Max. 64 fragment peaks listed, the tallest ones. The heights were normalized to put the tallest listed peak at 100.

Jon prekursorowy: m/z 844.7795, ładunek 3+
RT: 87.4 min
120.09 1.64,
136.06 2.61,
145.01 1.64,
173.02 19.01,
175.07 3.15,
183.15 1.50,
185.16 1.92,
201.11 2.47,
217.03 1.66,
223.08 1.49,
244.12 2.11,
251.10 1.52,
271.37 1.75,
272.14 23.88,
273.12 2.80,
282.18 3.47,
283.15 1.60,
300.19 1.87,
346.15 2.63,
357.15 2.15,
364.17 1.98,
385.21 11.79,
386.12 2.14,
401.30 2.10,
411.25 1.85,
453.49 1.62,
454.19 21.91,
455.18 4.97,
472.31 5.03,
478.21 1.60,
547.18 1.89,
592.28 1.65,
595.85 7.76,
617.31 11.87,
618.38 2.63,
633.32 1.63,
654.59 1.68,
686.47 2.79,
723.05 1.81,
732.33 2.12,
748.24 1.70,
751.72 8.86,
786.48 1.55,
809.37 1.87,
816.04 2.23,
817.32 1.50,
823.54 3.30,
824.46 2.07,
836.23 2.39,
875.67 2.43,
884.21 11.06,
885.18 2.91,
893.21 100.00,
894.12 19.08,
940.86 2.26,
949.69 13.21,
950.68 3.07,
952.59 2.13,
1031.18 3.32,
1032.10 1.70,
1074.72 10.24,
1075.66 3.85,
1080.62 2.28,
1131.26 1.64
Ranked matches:
  [Carbamyl]-EVISYIPGEGHNLQEHSVVLIR (good, 90%)
Modifications: carbamylation on the N-terminus; Precursor error: +1.4 ppm; Explained intensity: 74%; Bonds covered: 14 of 21; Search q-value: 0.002; Order not fixed by the main ion series: P7-G8, G10-L13, S17-V19
Identified fragments:
y(1) +R: 175.07
y(3) +LI: 401.30
y(3)++: 201.11
y(6) +SVV: 686.47
y(7) +H: 823.54
y(8) +E: 952.59
y(9) +Q: 1080.62
y(13)++: 751.72
y(14)++ +E: 816.04
y(16)++ +PG: 893.21
y(17)++ +I: 949.69
y(18)++ +Y: 1031.18
y(19)++ +S: 1074.72
b(1) +[Carbamyl]-E: 173.02
b(2) +V: 272.14
b(3) +I: 385.21
b(4) +S: 472.31
y(16)-H2O++: 884.21
b(4)-H2O: 454.19
b(5)-H2O: 617.31
a(2): 244.12
a(3): 357.15
immonium Y: 136.06
b(3) isotope: 386.12
b(4)-H2O isotope: 455.18
b(5)-H2O isotope: 618.38
y(7) isotope: 824.46

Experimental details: Species in the dataset: Rhizobium sp. Leaf68 and Sphingomonas sp. Leaf257. The protease used was trypsin. Spectra were recorded on Orbitrap Fusion using HCD fragmentation. Fragment m/z values are accurate only to about 0.5.